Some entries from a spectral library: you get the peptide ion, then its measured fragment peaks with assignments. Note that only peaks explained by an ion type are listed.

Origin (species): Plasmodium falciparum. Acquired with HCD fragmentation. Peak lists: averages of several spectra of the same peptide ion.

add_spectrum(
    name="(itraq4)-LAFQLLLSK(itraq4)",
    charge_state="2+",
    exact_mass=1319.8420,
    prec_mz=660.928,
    peak_mz=np.array([145.109,291.215,378.247,448.304,476.299,491.331,604.358,604.416,717.441,717.501,830.527,845.559]),
    RelativeIntensity=np.array([252,531,999,274,266,772,789,701,373,392,250,195]),
    ion=["tag ion","y1","y2","a3","b3","y3","b4","y4","b5","y5","b6","y6"]
)
Est. probability: 99%

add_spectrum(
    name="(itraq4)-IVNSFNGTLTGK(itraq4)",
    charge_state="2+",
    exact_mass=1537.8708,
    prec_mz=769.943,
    peak_mz=np.array([145.108,230.197,258.193,291.215,348.236,357.262,449.284,471.304,540.326,558.337,562.368,663.416,687.396,720.438,761.432,834.481,981.549,1068.579,1165.603,1182.621,1281.690]),
    RelativeIntensity=np.array([999,210,403,826,470,148,461,215,113,110,202,78,55,201,67,154,106,89,59,94,85]),
    ion=["tag ion","a1","b1","y1","y2","b2","y3","b3","b4-H2O","b4","y4","y5","b5-H2O","y6","precursor-NH3²⁺","y7","y8","y9","y10-NH3","y10","y11"]
)
Est. probability: 99%

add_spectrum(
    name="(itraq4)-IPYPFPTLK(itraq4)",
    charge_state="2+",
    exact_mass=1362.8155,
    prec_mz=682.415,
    peak_mz=np.array([136.076,145.109,197.129,199.108,215.140,217.134,230.199,233.129,245.129,258.194,261.124,291.216,301.704,358.178,404.300,423.765,490.316,505.247,505.347,518.311,584.392,602.401,749.471,846.523,1009.588,1106.640]),
    RelativeIntensity=np.array([262,576,64,37,37,143,182,192,112,244,151,564,97,39,227,55,55,39,73,107,73,999,101,587,81,279]),
    ion=["imm. Y","tag ion","internal TL-H2O","internal PT","internal TL","internal PF-CO","a1","internal PY-CO","internal PF","b1","internal PY","y1","y4²⁺","internal PYP","y2","y6²⁺","a3","internal PYPF","y3","b3","y4-H2O","y4","y5","y6","y7","y8"]
)
Est. probability: 99%